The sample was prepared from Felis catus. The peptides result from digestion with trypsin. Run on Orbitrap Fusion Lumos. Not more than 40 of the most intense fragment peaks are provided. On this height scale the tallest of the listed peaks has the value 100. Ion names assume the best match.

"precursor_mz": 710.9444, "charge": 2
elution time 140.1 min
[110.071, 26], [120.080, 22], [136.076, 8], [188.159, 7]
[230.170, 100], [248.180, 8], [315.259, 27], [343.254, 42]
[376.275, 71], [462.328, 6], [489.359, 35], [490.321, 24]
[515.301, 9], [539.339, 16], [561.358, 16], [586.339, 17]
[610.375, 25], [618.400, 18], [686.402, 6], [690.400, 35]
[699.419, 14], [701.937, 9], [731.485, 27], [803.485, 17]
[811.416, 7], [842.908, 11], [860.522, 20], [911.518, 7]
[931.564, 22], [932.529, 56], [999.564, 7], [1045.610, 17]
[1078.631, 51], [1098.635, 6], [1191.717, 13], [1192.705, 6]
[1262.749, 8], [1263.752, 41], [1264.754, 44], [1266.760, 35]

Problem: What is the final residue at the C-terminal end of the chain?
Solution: Lysine (K).

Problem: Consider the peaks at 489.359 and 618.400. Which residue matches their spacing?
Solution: Between the peaks lies a gap of 129.041, matching glutamate (E), for which the residue mass is 129.043.

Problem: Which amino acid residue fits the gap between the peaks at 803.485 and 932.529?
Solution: Between the peaks lies a gap of 129.044, matching glutamate (E), for which the residue mass is 129.043.

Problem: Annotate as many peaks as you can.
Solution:
376.275 → y1 +K[TMT6plex]
489.359 → y2 +I
618.400 → y3 +E
731.485 → y4 +L
860.522 → y5 +E
931.564 → y6 +A
1078.631 → y7 +F
343.254 → b1 +[TMT6plex]-L
490.321 → b2 +F
561.358 → b3 +A
690.400 → b4 +E
803.485 → b5 +L
932.529 → b6 +E
1045.610 → b7 +I
315.259 → a1
462.328 → a2
701.937 → precursor-H2O^2
120.080 → imm(F)
230.170 → tag ion

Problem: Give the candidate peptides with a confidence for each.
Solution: [TMT6plex]-LFAELEIK[TMT6plex] [99%]

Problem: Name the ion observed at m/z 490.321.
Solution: The peak at m/z 490.321 is b2: the first 2 residues (LF), charge 1+.

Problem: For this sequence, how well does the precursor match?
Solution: theoretical_mz=710.9444; error=0.0 ppm.